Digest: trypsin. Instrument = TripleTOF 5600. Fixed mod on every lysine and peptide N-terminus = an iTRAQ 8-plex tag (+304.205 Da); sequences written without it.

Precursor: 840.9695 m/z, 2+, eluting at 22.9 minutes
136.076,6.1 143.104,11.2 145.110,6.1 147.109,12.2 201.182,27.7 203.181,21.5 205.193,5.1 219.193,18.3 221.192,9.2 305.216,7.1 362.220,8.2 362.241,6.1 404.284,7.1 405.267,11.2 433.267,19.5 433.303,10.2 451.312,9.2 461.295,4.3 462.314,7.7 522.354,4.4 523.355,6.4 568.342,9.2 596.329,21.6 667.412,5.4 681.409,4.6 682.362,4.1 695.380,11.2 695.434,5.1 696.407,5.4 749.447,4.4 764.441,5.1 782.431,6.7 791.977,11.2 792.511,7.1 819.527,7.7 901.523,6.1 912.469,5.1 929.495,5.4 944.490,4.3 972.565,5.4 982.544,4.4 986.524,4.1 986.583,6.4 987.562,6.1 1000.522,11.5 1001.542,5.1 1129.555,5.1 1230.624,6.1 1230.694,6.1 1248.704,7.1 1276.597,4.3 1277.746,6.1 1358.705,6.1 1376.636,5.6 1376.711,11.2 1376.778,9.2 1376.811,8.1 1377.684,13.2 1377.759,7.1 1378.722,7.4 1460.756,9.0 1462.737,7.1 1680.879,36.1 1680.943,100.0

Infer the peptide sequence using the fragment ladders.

The precursor sits at m/z 840.9695 with charge 2+, so the neutral mass is 1679.924 Da.

Here is the b series, read from the N-terminus and starting from a proton (1.007):
b1 362.241: +361.234 = G with the terminal +304.21
b2 433.267: +71.026 = A
b3 596.329: +163.062 = Y
b4 695.380: +99.051 = V
b5 782.431: +87.051 = S
b6 929.495: +147.064 = F
b7 1000.522: +71.027 = A
b8 1129.555: +129.033 = E
What is left from the last b ion to MH+ less water: 533.37 = a gap that fits K(+304.21) + T (order open)

These singly charged ions give only part of the sequence: GAYVSFAE[gap 533.37].

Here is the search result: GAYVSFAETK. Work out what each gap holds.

Gap 533.37 -> TK(+304.21) (533.348)
Peptide mass: 1679.934 Da (calculated).

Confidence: very strong, 99%
Annotated peaks:
- y1+, 451.31
- y3+, 681.41
- y6+, 986.52
- y8+, 1248.70
- b1+, 362.24
- b2+, 433.27
- b3+, 596.33
- b4+, 695.38
- b5+, 782.43
- b6+, 929.50
- b7+, 1000.52
- b8+, 1129.56
- b9+, 1230.62
- y1-H2O+, 433.30
- y8-H2O+, 1230.69
- b5-H2O+, 764.44
- b7-H2O+, 982.54
- a2+, 405.27
- a3+, 568.34
- a4+, 667.41
- prec+, 1680.94
- immonium Y, 136.08
- b7+ isotope, 1001.54